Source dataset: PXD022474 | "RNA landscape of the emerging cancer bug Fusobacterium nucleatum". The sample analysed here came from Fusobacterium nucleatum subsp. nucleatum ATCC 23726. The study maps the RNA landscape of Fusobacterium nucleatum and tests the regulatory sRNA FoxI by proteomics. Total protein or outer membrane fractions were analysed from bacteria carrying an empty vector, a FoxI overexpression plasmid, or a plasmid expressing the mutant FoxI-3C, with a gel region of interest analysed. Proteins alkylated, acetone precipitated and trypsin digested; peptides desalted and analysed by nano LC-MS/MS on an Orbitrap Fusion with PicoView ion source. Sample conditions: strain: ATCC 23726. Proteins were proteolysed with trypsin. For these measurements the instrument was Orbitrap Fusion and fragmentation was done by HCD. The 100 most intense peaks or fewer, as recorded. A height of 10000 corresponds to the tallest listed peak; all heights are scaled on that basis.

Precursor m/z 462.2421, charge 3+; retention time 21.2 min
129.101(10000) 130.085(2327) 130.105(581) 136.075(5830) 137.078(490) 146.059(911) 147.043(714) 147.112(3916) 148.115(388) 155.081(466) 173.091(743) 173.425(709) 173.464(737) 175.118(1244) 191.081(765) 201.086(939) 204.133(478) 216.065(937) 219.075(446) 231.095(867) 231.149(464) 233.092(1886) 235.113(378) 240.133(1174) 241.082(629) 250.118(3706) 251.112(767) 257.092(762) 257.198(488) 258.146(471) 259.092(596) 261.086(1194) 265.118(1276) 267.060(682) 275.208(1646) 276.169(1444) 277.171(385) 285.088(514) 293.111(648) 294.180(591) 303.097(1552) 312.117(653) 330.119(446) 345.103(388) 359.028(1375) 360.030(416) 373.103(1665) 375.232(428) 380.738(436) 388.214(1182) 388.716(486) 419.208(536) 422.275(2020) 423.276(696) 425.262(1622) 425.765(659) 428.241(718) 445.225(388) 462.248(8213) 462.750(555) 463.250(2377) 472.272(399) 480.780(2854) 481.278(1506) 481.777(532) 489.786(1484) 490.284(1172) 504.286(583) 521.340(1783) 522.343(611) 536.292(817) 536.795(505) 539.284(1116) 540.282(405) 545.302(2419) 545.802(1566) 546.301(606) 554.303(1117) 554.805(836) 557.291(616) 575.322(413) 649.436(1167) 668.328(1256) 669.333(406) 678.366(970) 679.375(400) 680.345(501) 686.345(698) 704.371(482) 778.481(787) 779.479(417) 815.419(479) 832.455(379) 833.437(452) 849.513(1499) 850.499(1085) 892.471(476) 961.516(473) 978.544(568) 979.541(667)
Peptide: NYEEAEKVFKK
How sure: 0.99
Modifications: none; Chemical formula: C63H97N15O20; Monoisotopic mass: 1383.7034 Da; Precursor mass error: +0.7 ppm; Bond coverage: 9 of 10; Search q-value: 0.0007; Taxon: Fusobacterium nucleatum; Neutral mass: 1383.704 Da
Interpreted peaks:
mz,ion
147.112,y1
275.208,y2
422.275,y3
521.340,y4
649.436,y5
778.481,y6
849.513,y7
425.262,y7 2+
978.544,y8
489.786,y8 2+
554.303,y9 2+
129.101,y1-H2O
130.085,y1-NH3
257.198,y2-H2O
380.738,y6-H2O 2+
961.516,y8-NH3
480.780,y8-H2O 2+
545.302,y9-H2O 2+
261.086,b2-NH3
250.118,a2
136.075,Y immonium
130.105,y1-H2O 13C
137.078,Y immonium 13C
148.115,y1 13C
423.276,y3 13C
425.765,y7 2+ 13C
481.278,y8-H2O 2+ 13C
481.777,y8-H2O 2+ 13C2
490.284,y8 2+ 13C
522.343,y4 13C
545.802,y9-H2O 2+ 13C
546.301,y9-H2O 2+ 13C2
554.805,y9 2+ 13C
779.479,y6 13C
979.541,y8 13C